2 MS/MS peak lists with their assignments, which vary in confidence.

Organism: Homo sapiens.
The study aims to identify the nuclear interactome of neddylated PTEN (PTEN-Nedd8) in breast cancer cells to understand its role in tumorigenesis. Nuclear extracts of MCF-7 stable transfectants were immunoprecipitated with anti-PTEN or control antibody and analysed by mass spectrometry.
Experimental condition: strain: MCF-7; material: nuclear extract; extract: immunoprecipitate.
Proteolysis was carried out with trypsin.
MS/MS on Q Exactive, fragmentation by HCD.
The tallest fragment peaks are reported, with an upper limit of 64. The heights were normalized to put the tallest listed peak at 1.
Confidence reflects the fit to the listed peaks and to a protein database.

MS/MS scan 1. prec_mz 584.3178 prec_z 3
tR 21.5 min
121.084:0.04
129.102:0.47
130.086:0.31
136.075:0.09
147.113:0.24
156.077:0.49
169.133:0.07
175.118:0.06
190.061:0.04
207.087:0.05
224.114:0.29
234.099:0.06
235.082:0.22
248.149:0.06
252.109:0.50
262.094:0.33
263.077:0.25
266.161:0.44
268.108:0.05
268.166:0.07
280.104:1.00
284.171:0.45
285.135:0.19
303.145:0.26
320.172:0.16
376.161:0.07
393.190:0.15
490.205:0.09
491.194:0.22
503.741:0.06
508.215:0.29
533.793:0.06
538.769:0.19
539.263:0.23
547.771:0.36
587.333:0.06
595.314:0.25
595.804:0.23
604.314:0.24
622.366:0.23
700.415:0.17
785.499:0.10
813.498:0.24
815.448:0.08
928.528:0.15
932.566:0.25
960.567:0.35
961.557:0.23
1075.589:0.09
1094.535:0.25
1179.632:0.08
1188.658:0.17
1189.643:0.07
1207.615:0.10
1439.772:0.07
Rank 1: (fo)-NHLDYRPVALLFHK - probable, 85%
Mods: formylation on the N-terminus; Calculated monoisotopic mass: 1749.9315 Da; Backbone bonds with an ion: 7 of 13; From protein: Phosphatidylinositol 3,4,5-trisphosphate 3-phosphatase and dual-specificity protein phosphatase PTEN (PTEN, P60484); Neutral mass: 1749.932 Da
Peaks accounted for: 147.113 (y1+); 284.171 (y2+); 622.366 (y10++); 280.104 (b2+); 393.190 (b3+); 508.215 (b4+); 1094.535 (b9+); 547.771 (b9++); 1207.615 (b10+); 604.314 (b10++); 129.102 (y1-H2O+); 130.086 (y1-NH3+); 266.161 (y2-H2O+); 262.094 (b2-H2O+); 263.077 (b2-NH3+); 376.161 (b3-NH3+); 490.205 (b4-H2O+); 503.741 (b8-NH3++); 538.769 (b9-H2O++); 539.263 (b9-NH3++); 595.314 (b10-H2O++); 595.804 (b10-NH3++); 252.109 (a2+); 1179.632 (a10+); 268.166 (int(PVA)); 285.135 (int(FH)); 320.172 (int(YR)); 136.075 (Imm-Y)

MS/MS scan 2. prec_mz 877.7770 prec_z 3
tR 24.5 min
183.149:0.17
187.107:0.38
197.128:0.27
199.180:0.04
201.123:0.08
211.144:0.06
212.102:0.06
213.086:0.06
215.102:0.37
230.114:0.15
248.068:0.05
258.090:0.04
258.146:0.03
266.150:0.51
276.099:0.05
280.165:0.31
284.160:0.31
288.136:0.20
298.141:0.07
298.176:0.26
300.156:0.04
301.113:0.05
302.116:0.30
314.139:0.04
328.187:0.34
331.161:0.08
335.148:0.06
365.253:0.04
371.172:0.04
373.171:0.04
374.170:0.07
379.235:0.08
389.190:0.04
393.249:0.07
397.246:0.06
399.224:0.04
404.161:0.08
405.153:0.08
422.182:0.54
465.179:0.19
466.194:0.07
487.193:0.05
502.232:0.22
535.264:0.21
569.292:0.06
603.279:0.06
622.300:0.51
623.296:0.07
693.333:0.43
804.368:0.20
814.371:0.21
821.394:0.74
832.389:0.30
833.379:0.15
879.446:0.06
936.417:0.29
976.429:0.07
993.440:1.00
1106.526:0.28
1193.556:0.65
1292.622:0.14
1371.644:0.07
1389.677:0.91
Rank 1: DVVM(cam)TQTPLSLPVSLGDQASISC(cam)R - favoured, 70%
Neutral mass: 2630.309 Da
Peaks accounted for: 335.148 (y2+); 422.182 (y3+); 535.264 (y4+); 622.300 (y5+); 693.333 (y6+); 821.394 (y7+); 936.417 (y8+); 993.440 (y9+); 1106.526 (y10+); 1193.556 (y11+); 1292.622 (y12+); 1389.677 (y13+); 215.102 (b2+); 502.232 (b4+); 603.279 (b5+); 832.389 (b7+); 405.153 (y3-NH3+); 804.368 (y7-NH3+); 814.371 (b7-H2O+); 187.107 (a2+); 183.149 (int(PL-CO)); 197.128 (int(PV)); 201.123 (int(LS)); 211.144 (int(PL)); 212.102 (int(TQ-H2O)); 230.114 (int(TQ)); 248.068 (int(SC(cam))); 258.146 (int(SLG)); 266.150 (int(PVS-H2O)); 280.165 (int(PLS-H2O)); 284.160 (int(PVS)); 288.136 (int(VM(cam))); 298.176 (int(PLS)); 301.113 (int(GDQ)); 331.161 (int(TQT)); 373.171 (int(SLGD)); 397.246 (int(SLPV)); 399.224 (int(TPLS)); 569.292 (int(PVSLGD))